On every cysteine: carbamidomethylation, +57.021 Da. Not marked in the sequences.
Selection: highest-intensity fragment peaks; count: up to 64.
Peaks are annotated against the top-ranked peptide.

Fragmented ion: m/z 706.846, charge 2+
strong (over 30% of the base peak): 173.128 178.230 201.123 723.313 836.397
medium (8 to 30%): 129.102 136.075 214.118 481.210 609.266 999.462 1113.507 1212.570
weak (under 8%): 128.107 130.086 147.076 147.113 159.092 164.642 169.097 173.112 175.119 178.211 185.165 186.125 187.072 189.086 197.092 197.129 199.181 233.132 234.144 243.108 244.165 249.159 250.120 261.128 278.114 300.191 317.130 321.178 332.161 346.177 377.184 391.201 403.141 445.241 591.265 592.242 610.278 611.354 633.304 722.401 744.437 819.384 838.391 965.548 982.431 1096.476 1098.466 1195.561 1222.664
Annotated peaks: 129.102 [y1-H2O], 130.086 [y1-NH3], 136.075 [imm Y], 147.113 [y1], 173.128 [a2], 186.125 [internal VN-CO], 201.123 [b2], 214.118 [internal VN], 234.144 [y2], 243.108 [internal NQ], 250.120 [internal NY-CO], 278.114 [internal NY], 300.191 [b3], 321.178 [y3], 377.184 [internal VNY], 391.201 [internal NYL], 403.141 [internal NQC], 481.210 [y4], 591.265 [y5-H2O], 592.242 [y5-NH3], 609.266 [y5], 723.313 [y6], 836.397 [y7], 982.431 [y8-NH3], 999.462 [y8], 1096.476 [y9-NH3], 1113.507 [y9], 1195.561 [y10-NH3], 1212.570 [y10]
Call: SIVNYLNQCSSK
Conf.: high
Modified residues: only the fixed ones
Observed mass: 1411.677 Da
Order taken from the database: S1-I2

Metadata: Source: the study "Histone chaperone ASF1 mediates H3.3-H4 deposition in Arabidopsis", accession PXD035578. This one is from Arabidopsis thaliana. Experimental condition: strain: Col-0; method: IP-MS, 140 min gradient, Orbitrap. Protease: trypsin. Fragmentation method: HCD.